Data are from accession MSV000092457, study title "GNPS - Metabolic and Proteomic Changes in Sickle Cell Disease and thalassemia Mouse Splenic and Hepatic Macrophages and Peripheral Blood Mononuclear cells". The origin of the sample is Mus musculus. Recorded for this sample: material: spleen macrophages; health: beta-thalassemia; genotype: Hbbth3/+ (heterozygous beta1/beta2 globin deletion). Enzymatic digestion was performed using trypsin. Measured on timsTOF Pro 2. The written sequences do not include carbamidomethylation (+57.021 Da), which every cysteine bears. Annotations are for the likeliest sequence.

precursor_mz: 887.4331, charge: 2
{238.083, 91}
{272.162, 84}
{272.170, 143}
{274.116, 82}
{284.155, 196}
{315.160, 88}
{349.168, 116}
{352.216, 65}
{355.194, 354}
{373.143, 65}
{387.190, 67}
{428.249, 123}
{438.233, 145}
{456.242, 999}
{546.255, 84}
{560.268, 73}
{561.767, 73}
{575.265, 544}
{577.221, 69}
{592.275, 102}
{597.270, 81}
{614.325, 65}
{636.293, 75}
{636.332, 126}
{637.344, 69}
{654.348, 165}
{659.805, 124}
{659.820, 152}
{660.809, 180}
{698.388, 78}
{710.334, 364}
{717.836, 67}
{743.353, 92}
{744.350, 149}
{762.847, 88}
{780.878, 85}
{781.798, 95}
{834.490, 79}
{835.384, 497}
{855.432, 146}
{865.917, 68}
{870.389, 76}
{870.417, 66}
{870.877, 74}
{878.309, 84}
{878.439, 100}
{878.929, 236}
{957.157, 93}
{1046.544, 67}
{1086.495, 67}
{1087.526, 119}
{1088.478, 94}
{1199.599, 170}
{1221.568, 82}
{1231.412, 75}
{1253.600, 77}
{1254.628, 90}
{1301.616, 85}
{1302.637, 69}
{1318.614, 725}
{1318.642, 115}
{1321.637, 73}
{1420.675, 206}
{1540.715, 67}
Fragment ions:
y(3)	349.168
y(5)	575.265
y(11)	1221.568
y(12)	1318.614
y(12)^2	659.820
y(13)^2	710.334
b(3)	284.155
b(4)	355.194
b(5)	456.242
b(7)	654.348
b(11)	1086.495
b(12)	1199.599
b(15)	1540.715
y(12)-NH3	1301.616
b(5)-H2O	438.233
b(7)-H2O	636.332
a(5)	428.249
precursor-CH4SO^2	855.432
precursor-H2O^2	878.439
precursor-NH3^2	878.929
int. PTM(+15.99)SL	546.255
Peptide: SPVATPTPTM(+15.99)SLPEDSK - 98%
Formula: C75H124N18O29S
Monoisotopic mass: 1772.8502 Da
Precursor error: +0.8 ppm
Share of listed intensity explained: 54%
Bonds covered: 9 of 16
From protein: Lipopolysaccharide-binding protein (Lbp, Q61805)
Position in protein: 258-274
Organism: Mus musculus
Order not fixed by the main ion series: S1-V3, P8-S11, P13-E14, S16-K17